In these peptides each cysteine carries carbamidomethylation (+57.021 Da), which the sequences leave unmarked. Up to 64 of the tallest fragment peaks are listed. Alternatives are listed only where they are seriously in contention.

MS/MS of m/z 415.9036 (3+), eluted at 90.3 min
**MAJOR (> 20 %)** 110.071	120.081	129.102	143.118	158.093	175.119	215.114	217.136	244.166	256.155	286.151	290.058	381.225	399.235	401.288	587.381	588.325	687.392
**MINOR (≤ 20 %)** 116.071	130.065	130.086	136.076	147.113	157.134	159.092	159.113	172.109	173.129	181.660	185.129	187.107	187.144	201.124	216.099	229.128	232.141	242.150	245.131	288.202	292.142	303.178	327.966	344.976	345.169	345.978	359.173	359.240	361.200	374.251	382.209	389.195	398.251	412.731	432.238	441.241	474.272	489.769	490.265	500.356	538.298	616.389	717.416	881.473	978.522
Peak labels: 175.119 y1, 361.200 y2, 432.238 y3, 588.325 y5, 687.392 y6, 412.731 y7^2+, 881.473 y8, 441.241 y8^2+, 978.522 y9, 489.769 y9^2+, 538.298 y10^2+, 158.093 y1-NH3, 286.151 y5-NH3^2+, 143.118 a2, 292.142 int(PGH), 389.195 int(PPGH), 110.071 imm H, 159.092 imm W
Putative peptide: GIPPGHVGVAWR (prob. 90%)
PTMs: none | Monoisotopic mass: 1244.6778 Da | Share of listed intensity explained: 37% | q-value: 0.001 | Taxon: Mycobacterium tuberculosis | Measured neutral mass: 1244.689 Da | Order not fixed by the main ion series: G1-I2, G8-V9

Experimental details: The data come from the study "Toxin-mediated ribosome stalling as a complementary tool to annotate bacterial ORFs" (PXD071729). The sample material stems from Mycobacterium tuberculosis H37Rv. Protease used: trypsin. Acquisition was done on Orbitrap Eclipse.